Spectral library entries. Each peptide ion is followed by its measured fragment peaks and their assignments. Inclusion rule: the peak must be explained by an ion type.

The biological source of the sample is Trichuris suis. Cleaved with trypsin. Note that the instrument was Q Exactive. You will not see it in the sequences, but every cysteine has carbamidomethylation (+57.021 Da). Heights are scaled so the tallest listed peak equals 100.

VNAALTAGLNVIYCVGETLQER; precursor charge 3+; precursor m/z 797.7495
171.1131 3 int(GL)
175.1191 17 y1
186.0875 5 int(NA)
186.1237 5 a2
214.1185 20 b2
257.1242 9 int(NAA)
285.1555 21 b3
304.1612 7 y2
324.1005 9 int(YC)
327.2024 4 int(LNV)
356.1920 12 b4
370.2069 7 int(NAAL)
384.2227 4 int(GLNV)
432.2201 12 y3
457.2426 6 y8-H2O²⁺
469.2760 8 b5
545.3047 12 y4
552.3200 5 b6-H2O
553.3021 3 b6-NH3
570.3250 4 b6
623.3527 4 b7-H2O
641.3644 6 b7
646.3522 26 y5
681.3515 4 b8-NH3
698.3856 7 b8
775.3943 16 y6
793.4526 4 b9-H2O
794.4435 4 b9-NH3
811.4688 9 b9
814.4090 7 y7-H2O
815.3946 7 y7-NH3
832.4159 100 y7
907.4914 4 b10-H2O
908.4797 4 b10-NH3
925.5134 11 b10
931.4850 41 y8
1006.5599 4 b11-H2O
1007.5518 4 b11-NH3
1024.5822 20 b11
1074.4879 5 y9-NH3
1091.5154 41 y9
1237.5562 4 y10-NH3
1254.5779 64 y10
1367.6648 19 y11
Estimated confidence: high, 99%

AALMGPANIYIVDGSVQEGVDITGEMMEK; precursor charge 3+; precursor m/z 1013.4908
226.1196 26 int(GPA)
228.1343 14 int(NI)
256.1660 53 b3
258.1425 29 y2-H2O
272.1258 14 int(VDG)
276.1557 21 y2
283.1413 17 int(PAN)
315.1308 13 int(QEG)
407.2017 31 y3
538.2369 47 y4
709.3354 20 b8-NH3
724.2995 78 y6
726.3573 22 b8
822.4182 25 b9-NH3
825.3470 87 y7
839.4476 51 b9
938.4313 57 y8
985.4811 28 b10-NH3
1002.5110 35 b10
1053.4603 98 y9
1098.5580 19 b11-NH3
1115.5952 33 b11
1152.5342 26 y10
1209.5505 100 y11
1320.5723 19 y12-H2O
1338.5944 52 y12
1448.6332 13 y13-H2O
1449.6282 41 y13-NH3
1455.7369 19 b15-H2O
1466.6583 16 y13
Estimated confidence: high, 99%

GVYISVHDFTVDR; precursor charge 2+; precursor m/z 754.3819
110.0717 49 H immonium
120.0811 10 F immonium
129.1025 37 a2
136.0758 100 Y immonium
157.0970 5 b2
175.1192 30 y1
320.1606 19 b3
637.3311 8 y5
752.3544 5 y6
889.4149 4 y7
Estimated confidence: high, 98%